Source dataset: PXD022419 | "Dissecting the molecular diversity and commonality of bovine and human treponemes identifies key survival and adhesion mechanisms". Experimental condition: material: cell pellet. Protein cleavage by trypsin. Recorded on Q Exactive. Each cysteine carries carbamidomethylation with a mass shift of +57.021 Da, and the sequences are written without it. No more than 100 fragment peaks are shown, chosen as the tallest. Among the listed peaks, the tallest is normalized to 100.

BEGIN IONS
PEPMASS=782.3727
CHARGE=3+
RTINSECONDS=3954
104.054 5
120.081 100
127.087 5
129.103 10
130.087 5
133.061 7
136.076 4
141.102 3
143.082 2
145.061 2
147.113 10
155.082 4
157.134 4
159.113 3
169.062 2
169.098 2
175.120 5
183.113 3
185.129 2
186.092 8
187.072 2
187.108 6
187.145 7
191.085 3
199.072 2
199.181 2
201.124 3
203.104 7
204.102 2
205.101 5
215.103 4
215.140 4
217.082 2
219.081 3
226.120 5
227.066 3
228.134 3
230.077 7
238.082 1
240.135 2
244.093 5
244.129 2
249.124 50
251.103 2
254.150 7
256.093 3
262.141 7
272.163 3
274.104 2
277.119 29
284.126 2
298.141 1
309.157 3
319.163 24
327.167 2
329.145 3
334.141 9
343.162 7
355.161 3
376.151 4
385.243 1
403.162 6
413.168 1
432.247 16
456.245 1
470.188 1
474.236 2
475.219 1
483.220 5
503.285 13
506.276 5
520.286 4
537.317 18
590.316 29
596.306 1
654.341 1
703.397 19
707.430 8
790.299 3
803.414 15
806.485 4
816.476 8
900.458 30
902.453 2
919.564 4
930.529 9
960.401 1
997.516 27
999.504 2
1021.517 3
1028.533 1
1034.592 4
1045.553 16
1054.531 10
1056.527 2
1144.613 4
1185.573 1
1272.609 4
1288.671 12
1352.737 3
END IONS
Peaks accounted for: {"immonium M": 104.054, "y1": 175.120, "b2-17": 227.066, "b2": 244.093, "y5-18(2+)": 309.157, "y4": 506.276, "b7": 790.299, "y7": 803.414, "y8": 900.458, "b9": 960.401, "y9": 997.516, "y10": 1054.531, "y11": 1185.573, "y12": 1272.609}
Interpretation: DQTGCEVVAISMGPPPAESMLR 0.99
PTMs: only the fixed ones | Chemical formula: C97H161N27O34S3 | Theoretical neutral mass: 2344.0861 Da | Bonds covered: 11 of 21 | Protein: Electron transfer flavoprotein alpha/beta-subunit N-terminal domain-containing protein (HMPREF9195_00089, A0AA87NU80) | Residues: 50-71 | Neutral mass: 2344.096 Da | Order not fixed by the main ion series: D1-Q2, T3-V7, V8-A9, P16-E18, S19-L21
Likely co-fragmented peptide: FEGSVDNLLSAIGDK/2 at m/z 782.90, with y1 147.113, y2 262.141, b2 277.119, y3 319.163, b3 334.141, y4 432.247, y5 503.285, y6 590.316, y7 703.397, y9 930.529, y10 1045.553, y11 1144.613, y13 1288.671